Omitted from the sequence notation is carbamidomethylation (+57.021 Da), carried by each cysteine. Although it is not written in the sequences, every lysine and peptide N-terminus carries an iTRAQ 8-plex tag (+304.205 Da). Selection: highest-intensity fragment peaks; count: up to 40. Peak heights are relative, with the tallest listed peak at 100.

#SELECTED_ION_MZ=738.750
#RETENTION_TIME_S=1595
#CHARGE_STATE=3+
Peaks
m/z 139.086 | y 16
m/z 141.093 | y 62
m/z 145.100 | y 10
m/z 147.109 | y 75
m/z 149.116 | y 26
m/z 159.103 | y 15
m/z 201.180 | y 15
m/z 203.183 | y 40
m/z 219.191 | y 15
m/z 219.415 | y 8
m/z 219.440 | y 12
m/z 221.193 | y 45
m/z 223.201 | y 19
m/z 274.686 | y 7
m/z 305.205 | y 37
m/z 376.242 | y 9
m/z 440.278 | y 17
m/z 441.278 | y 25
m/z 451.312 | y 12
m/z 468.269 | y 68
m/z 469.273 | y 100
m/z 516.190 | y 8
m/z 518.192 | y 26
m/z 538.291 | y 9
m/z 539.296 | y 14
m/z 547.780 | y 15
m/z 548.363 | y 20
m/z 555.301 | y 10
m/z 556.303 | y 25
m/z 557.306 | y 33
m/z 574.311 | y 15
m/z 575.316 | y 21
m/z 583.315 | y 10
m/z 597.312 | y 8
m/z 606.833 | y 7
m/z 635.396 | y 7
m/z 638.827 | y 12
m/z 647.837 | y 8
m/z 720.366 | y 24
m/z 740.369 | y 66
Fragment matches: y(1) +K 451.312; y(2) +P 548.363; y(2)++ 274.686; y(3) +S 635.396; b(7)++ 547.780; b(8)++ +V 597.312; b(9)++ +T 647.837; b(9)-H2O++ 638.827
Potential peptides:
* RVDM[+15.9949]QSGVTITASPK, probability 90%
Mods: oxidation on M4
Chemical formula: C80[13C]14H164N26[15N]2O30S
Calculated mass: 2213.2299 Da
Intensity explained: 9%
Backbone bonds with an ion: 6 of 14
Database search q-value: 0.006
Taxon: Penaeus vannamei
Residues the ladder does not order: R1-G7, I10-A12

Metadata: Organism of origin: Penaeus vannamei. Sample details: material: hepatopancreas; treatment: white spot syndrome virus infection; time: 12 h post infection. Digested with trypsin. Source instrument: Q Exactive HF.